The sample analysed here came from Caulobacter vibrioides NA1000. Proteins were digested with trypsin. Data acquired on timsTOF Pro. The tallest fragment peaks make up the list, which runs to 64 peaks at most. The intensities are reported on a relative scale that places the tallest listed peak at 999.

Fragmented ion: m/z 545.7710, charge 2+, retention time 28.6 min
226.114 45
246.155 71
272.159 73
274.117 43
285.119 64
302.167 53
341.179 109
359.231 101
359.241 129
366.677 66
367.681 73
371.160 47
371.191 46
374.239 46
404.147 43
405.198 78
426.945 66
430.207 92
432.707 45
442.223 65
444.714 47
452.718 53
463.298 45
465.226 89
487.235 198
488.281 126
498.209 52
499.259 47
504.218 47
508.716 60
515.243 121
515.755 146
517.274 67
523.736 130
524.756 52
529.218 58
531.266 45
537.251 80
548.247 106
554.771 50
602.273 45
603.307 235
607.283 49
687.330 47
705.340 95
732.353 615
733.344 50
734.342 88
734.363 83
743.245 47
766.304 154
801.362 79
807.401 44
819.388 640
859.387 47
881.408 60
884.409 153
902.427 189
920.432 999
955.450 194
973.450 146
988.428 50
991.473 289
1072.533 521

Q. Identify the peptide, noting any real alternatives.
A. VATSEDEIAR
Confidence: 99%
Next best: n/a

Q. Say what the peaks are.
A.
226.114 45 ?
246.155 71 y2
272.159 73 b3
274.117 43 ?
285.119 64 ?
302.167 53 ?
341.179 109 b4-H2O
359.231 101 ?
359.241 129 y3
366.677 66 y6++
367.681 73 ?
371.160 47 ?
371.191 46 ?
374.239 46 ?
404.147 43 ?
405.198 78 ?
426.945 66 ?
430.207 92 ?
432.707 45 ?
442.223 65 ?
444.714 47 ?
452.718 53 ?
463.298 45 ?
465.226 89 ?
487.235 198 y9-H2O++
488.281 126 y4
498.209 52 ?
499.259 47 ?
504.218 47 ?
508.716 60 ?
515.243 121 ?
515.755 146 ?
517.274 67 ?
523.736 130 ?
524.756 52 ?
529.218 58 ?
531.266 45 ?
537.251 80 prec-NH3++
548.247 106 ?
554.771 50 ?
602.273 45 ?
603.307 235 y5
607.283 49 ?
687.330 47 ?
705.340 95 ?
732.353 615 y6
733.344 50 ?
734.342 88 ?
734.363 83 ?
743.245 47 ?
766.304 154 ?
801.362 79 y7-H2O
807.401 44 ?
819.388 640 y7
859.387 47 ?
881.408 60 ?
884.409 153 ?
902.427 189 y8-H2O
920.432 999 y8
955.450 194 ?
973.450 146 y9-H2O
988.428 50 ?
991.473 289 y9
1072.533 521 ?